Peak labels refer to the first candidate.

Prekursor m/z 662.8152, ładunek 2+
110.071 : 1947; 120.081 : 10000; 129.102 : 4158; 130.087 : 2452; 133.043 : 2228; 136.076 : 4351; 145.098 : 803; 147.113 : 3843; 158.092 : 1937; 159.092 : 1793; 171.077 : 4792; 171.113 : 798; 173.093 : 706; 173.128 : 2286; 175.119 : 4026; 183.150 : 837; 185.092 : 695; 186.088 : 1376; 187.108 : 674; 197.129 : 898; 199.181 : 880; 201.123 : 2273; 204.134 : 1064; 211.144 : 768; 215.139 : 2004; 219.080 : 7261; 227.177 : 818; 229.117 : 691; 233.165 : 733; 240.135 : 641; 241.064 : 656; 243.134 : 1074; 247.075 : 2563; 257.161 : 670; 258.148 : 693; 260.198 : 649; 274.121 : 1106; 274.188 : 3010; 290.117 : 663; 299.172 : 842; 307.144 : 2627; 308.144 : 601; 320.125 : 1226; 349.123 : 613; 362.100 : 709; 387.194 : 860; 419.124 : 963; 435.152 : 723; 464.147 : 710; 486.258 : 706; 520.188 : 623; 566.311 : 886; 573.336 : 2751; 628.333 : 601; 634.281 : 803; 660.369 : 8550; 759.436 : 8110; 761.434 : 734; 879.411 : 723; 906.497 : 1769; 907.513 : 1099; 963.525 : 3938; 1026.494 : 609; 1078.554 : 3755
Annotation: [(175.119, "y1"), (274.188, "y2"), (573.336, "y5"), (660.369, "y6"), (759.436, "y7"), (906.497, "y8"), (963.525, "y9"), (1078.554, "y10"), (247.075, "b2"), (362.100, "b3"), (419.124, "b4"), (158.092, "y1-NH3"), (257.161, "y2-NH3"), (219.080, "a2"), (171.113, "int(GL)"), (187.108, "int(VS)"), (201.123, "int(EV-CO)"), (215.139, "int(LE-CO)"), (229.117, "int(EV)"), (243.134, "int(LE)"), (320.125, "int(DGF)"), (120.081, "imm(F)")]
Proposed sequence: DMDGFVSGLEVR
Probability: 99%
Monoisotopic mass: 1323.6129 Da | Mass error: +2.2 ppm | Explained intensity: 55% | Backbone bonds with an ion: 8 of 11 | Protein match: Epidermal growth factor receptor substrate 15 (EPS15, P42566) | Residues: 238-249 | Measured neutral mass: 1323.616 Da

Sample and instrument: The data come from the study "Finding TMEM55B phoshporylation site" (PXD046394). The sample was prepared from Homo sapiens. The study asks how the lysosomal protein TMEM55B responds to oxidative stress, including its interactors, phosphorylation and ubiquitination. GFP-tagged wild-type TMEM55B was pulled down from U2OS cells treated with or without sodium arsenite, and the bound proteins were identified by mass spectrometry. Sample details: strain: U2OS; material: cells; genotype: TMEM55B wild type-GFP expression (adenovirus); treatment: sodium arsenite; dose: 300 µM; time: 2 h; extract: GFP pull-down, gel band, chymotrypsin digest. Fragmentation by HCD; spectra measured on Orbitrap Fusion Lumos.